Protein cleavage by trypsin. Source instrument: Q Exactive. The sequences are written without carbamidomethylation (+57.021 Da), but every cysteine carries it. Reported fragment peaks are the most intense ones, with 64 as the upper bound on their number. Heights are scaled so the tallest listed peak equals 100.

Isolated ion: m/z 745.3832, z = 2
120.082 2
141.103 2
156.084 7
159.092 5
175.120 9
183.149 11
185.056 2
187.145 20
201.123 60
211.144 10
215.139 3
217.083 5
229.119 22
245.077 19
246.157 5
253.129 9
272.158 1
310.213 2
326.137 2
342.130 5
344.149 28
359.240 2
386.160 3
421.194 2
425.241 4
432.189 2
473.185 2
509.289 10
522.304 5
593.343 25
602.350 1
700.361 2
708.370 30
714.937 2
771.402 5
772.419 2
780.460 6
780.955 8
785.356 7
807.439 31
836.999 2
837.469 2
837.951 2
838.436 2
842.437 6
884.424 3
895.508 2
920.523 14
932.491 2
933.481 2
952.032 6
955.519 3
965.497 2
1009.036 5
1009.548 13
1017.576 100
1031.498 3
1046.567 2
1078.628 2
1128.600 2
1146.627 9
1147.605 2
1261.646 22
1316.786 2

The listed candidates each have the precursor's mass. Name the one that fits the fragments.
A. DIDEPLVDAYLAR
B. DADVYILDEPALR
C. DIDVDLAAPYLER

Option A.

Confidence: almost certain, 99%
Matched peaks: {"y1": 175.120, "PL-CO internal": 183.149, "a2": 201.123, "PL internal": 211.144, "DE-CO internal": 217.083, "b2": 229.119, "DE internal": 245.077, "y2": 246.157, "PLV internal": 310.213, "b3-H2O": 326.137, "DEP internal": 342.130, "b3": 344.149, "y3": 359.240, "PLVD internal": 425.241, "b4": 473.185, "y9^2": 509.289, "y4": 522.304, "y5": 593.343, "y6": 708.370, "y7": 807.439, "y8": 920.523, "y9": 1017.576, "y10-H2O": 1128.600, "y10": 1146.627, "y11": 1261.646}
Apparently also in the isolation window: FLCLLAAPEGIER, 2+, precursor 744.90. Ions: b3 421.194, y6 700.361, y7 771.402, y8 842.437, y9 955.519